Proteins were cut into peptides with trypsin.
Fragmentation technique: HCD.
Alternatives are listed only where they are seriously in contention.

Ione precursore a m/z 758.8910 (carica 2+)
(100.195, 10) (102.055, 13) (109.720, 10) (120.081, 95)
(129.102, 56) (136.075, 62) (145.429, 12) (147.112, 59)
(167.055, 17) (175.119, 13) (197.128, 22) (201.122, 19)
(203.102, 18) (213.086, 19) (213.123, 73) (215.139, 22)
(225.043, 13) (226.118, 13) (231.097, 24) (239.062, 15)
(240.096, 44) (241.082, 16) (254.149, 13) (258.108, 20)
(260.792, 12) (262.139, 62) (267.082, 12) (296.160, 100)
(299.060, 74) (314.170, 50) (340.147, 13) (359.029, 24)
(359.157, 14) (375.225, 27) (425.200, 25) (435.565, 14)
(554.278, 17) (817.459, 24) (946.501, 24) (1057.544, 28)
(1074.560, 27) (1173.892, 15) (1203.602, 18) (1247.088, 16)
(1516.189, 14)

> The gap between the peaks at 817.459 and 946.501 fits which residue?
Between the peaks lies a gap of 129.042, matching glutamate (E), for which the residue mass is 129.043.

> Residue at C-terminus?
Lysine [K].

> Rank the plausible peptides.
{"[Acetyl]-GLTEQEVETILDK": "secure, 99%"}

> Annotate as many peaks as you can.
y1 at 147.112; y2 at 262.139; y3 at 375.225; y7 at 817.459; y8 at 946.501; y9 at 1074.560; y10 at 1203.602; b2 at 213.123; b3 at 314.170; y1-H2O at 129.102; y9-NH3 at 1057.544; b3-H2O at 296.160; b4-H2O at 425.200; int(LT-H2O) at 197.128; int(TE-CO) at 203.102; int(TE-H2O) at 213.086; int(LT) at 215.139; int(TE) at 231.097; int(EQ-H2O) at 240.096; int(EQ) at 258.108; int(TEQ) at 359.157; E immonium at 102.055

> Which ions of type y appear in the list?
y1, y2, y3, y7, y8, y9 and y10.